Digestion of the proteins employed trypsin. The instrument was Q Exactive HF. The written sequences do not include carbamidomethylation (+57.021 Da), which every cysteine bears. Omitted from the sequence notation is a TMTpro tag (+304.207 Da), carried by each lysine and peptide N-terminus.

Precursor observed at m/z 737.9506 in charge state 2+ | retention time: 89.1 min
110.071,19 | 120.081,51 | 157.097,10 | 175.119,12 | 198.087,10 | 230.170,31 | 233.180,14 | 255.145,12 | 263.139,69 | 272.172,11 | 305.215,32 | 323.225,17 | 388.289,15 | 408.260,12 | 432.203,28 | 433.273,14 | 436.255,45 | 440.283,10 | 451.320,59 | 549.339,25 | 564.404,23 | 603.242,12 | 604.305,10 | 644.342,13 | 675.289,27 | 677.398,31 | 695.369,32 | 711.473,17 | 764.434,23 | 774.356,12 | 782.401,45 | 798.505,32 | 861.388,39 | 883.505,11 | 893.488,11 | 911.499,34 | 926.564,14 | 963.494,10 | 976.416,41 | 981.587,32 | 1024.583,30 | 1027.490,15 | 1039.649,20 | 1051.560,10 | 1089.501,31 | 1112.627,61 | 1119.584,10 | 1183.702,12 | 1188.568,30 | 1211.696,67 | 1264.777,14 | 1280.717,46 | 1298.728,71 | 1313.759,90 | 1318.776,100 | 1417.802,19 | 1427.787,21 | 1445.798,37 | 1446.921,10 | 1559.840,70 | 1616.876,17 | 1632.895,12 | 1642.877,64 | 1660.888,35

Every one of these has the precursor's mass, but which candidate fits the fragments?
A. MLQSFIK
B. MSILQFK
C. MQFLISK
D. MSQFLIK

A; MLQSFIK. Totals of matched b and y ions: 12 for A, 4 for B, 4 for C and 6 for D.

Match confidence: almost certain
Assignments: 120.08: imm. F; 305.22: intact tag; 408.26: a1+; 436.26: b1+; 451.32: y1+; 549.34: b2+; 564.40: y2+; 677.40: b3+; 711.47: y3+; 764.43: b4+; 798.51: y4+; 883.51: a5+; 893.49: b5-H2O+; 911.50: b5+; 926.56: y5+; 1024.58: b6+; 1039.65: y6+